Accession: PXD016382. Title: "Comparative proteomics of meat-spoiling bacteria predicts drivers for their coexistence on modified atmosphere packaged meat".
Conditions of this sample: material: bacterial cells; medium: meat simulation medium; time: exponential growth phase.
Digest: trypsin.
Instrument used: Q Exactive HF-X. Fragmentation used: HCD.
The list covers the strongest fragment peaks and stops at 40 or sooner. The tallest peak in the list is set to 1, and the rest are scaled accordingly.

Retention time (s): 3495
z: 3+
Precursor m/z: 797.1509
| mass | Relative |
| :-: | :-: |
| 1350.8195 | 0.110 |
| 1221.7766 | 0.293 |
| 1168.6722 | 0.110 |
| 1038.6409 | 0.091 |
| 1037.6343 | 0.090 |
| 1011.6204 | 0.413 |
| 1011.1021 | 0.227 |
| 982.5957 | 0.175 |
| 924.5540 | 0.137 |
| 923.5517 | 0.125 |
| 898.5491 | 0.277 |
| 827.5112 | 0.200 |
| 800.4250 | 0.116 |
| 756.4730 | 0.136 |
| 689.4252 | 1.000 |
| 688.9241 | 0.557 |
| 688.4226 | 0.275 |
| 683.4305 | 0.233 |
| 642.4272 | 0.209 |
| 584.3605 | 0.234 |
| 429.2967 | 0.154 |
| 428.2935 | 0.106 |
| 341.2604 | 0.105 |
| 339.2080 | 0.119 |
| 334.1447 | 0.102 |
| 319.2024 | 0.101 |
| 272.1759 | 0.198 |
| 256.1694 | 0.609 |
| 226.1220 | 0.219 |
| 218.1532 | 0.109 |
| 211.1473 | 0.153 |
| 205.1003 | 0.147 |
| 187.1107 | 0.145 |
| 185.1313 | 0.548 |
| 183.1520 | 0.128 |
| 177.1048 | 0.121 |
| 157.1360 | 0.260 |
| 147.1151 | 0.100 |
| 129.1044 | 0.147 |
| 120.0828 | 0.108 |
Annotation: y1 +K 147.1151, y2 +A 218.1532, y3 +T 319.2024, y6 +PLL 642.4272, y7 +N 756.4730, y8 +A 827.5112, y9 +A 898.5491, y12 +PIL 1221.7766, y13 +E 1350.8195, y19^2 982.5957, y20^2 +G 1011.1021, b2 +IA 185.1313, b3 +A 256.1694, b12 1168.6722, y1-18 129.1044, a2 157.1360, internal PI-28 183.1520, internal PI 211.1473, internal VVTK 428.2935
Candidates, best first:
1) IAALGADVVTKEPILAANPLLTAK: 99%
Modified residues: none; Chemical formula: C109H189N27O32; Precursor mass error: +13.2 ppm; Matched intensity: 46%; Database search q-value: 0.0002; Protein match: Hydroxyacid dehydrogenase (CNY62_12065, A0A1D2LVK5); Position in protein: 257-280; Precursor neutral mass: 2388.431 Da